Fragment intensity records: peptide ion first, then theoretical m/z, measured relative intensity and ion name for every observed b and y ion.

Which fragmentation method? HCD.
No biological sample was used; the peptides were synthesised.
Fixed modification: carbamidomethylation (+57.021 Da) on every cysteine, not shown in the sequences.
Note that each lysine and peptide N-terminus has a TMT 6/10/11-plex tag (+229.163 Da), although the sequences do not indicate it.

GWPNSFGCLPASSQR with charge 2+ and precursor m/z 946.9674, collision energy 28
175.119[16] <y1>;287.192[30] <b1>;303.178[3] <y2>;390.210[4] <y3>;473.271[100] <b2>;477.242[6] <y4>;488.237[1] <y9(2+)>;548.279[2] <y5>;
570.324[3] <b3>;645.331[30] <y6>;684.367[7] <b4>;710.836[6] <y13(2+)>;758.416[6] <y7>;771.399[8] <b5>;803.875[8] <y14(2+)>;918.467[13] <b6>;
975.468[16] <y9>;1122.536[4] <y10>;1135.519[7] <b8>;1209.568[5] <y11>;1248.603[13] <b9>;1323.611[2] <y12>;1416.693[2] <b11>;1420.664[32] <y13>;
1503.725[2] <b12>;1718.816[2] <b14>

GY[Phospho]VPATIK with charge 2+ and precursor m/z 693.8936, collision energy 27
287.192[11] <b1>;376.276[100] <y1>;489.360[28] <y2>;530.221[21] <b2>;590.407[36] <y3>;629.290[75] <b3>;661.445[4] <y4>;758.497[82] <y5>;
797.380[29] <b5>;857.566[9] <y6>;898.427[7] <b6>;1011.511[15] <b7>;1100.595[4] <y7>

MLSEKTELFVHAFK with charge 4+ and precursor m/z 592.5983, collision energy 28
366.224[100] <y4(2+)>;376.276[27] <y1>;415.758[9] <y5(2+)>;523.344[82] <y2>;545.834[9] <y7(2+)>;574.841[9] <b6(2+)>;594.381[82] <y3>;615.683[91] <b12(3+)>;
639.362[27] <b7(2+)>;664.706[9] <b13(3+)>;695.904[27] <b8(2+)>;731.440[18] <y4>;769.439[55] <b9(2+)>;818.973[73] <b10(2+)>

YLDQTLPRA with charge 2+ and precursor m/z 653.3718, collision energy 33
246.156[1] <y2>;343.209[22] <y3>;393.234[31] <b1>;456.293[7] <y4>;506.318[14] <b2>;557.341[6] <y5>;608.848[31] <b8(2+)>;621.345[100] <b3>;
685.399[92] <y6>;749.403[8] <b4>;800.426[9] <y7>;850.451[19] <b5>;913.510[14] <y8>;963.535[22] <b6>